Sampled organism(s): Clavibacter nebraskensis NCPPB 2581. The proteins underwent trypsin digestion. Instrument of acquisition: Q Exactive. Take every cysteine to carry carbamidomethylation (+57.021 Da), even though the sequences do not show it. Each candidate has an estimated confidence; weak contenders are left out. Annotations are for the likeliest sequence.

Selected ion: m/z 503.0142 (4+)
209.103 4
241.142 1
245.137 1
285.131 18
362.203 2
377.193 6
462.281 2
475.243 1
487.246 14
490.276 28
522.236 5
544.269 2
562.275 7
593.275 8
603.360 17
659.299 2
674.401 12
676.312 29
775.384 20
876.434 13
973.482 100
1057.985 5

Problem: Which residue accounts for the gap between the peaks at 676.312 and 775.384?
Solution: Gap 99.072: valine (V), residue mass 99.068.

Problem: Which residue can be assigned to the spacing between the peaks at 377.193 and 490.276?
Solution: The gap amounts to 113.083; the matching residue is leucine or isoleucine (L/I) at residue mass 113.084.

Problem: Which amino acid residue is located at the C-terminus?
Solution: Arginine, i.e. R.

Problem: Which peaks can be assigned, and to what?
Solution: y3 475.243 | y4 562.275 | y5 676.312 | y6 775.384 | y7 876.434 | y8 973.482 | y8^2+ 487.246 | y9^2+ 544.269 | b2 209.103 | b4 377.193 | b5 490.276 | b6 603.360 | b7 674.401 | a5 462.281

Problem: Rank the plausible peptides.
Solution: HAPAILAFTNPTVNSYHR (confidence 99%)

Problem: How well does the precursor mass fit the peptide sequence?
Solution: The error is -0.1 ppm relative to the theoretical m/z of 503.0142.

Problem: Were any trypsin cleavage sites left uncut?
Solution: Missed cleavages: none.

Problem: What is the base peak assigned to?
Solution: At m/z 973.482 the ion is y8, which denotes the last 8 residues (PTVNSYHR), charge 1+.

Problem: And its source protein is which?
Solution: Glutamine synthetase (glnA1, A0AAI9EKD2), residues 308 to 325.